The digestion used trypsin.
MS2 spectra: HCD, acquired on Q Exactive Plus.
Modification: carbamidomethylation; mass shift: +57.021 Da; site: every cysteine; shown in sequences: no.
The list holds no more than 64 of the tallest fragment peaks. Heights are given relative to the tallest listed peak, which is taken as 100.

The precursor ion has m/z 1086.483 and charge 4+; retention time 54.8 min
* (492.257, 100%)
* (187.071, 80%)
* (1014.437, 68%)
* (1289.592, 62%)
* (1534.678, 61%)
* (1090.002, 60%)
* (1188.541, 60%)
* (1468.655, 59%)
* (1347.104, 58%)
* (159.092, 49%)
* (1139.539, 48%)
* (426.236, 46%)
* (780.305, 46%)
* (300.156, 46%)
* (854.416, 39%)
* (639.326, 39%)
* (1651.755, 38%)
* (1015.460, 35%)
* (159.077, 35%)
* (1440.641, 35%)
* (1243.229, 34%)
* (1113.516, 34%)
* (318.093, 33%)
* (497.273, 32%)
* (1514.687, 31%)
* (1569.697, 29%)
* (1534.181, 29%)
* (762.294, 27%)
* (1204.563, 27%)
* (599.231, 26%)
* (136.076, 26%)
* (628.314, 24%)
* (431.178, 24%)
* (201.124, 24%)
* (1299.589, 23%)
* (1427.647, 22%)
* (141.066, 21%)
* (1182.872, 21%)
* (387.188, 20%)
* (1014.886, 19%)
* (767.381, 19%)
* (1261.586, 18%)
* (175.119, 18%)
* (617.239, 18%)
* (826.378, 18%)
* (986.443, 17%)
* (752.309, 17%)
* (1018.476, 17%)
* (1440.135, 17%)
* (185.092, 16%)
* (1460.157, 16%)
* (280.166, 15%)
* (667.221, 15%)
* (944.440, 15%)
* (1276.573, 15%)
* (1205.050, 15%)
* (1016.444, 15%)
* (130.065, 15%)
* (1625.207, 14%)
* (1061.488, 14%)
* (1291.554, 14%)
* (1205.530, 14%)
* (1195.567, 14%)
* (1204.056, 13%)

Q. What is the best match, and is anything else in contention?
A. GELSDDYPSLQAMGWDGNEVGSFHVHSGAWVCSQFPGYR (99%)

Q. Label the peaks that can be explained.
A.
492.26,y4
187.07,b2
1289.59,y23^2
1534.68,y27^2 isotope
1090.00,y19^2
1188.54,y32^3
1468.66,y26^2
1347.10,y24^2
159.09,immonium W
1139.54,y20^2
426.24,int(PSLQ)
780.31,b7
300.16,b3
854.42,y7
639.33,y5
1651.76,y14
159.08,a2
1440.64,y25^2 isotope
1113.52,y9
318.09,int(SDD)
497.27,int(PSLQA)
1514.69,y13
1569.70,y28^2
1534.18,y27^2
762.29,b7-H2O
1204.56,y21^2 isotope
599.23,b6-H2O
136.08,immonium Y
628.31,int(PSLQAM)
431.18,int(LSDD)
201.12,int(LS)
1299.59,y10
1427.65,y12
387.19,b4
767.38,y6
175.12,y1
617.24,b6
826.38,y14^2
752.31,a7
1440.14,y25^2
185.09,int(PS)
944.44,y16^2
1276.57,b12
1625.21,y29-NH3^2
1061.49,y18^2
1205.53,b11
1204.06,y21^2

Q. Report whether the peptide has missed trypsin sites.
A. None.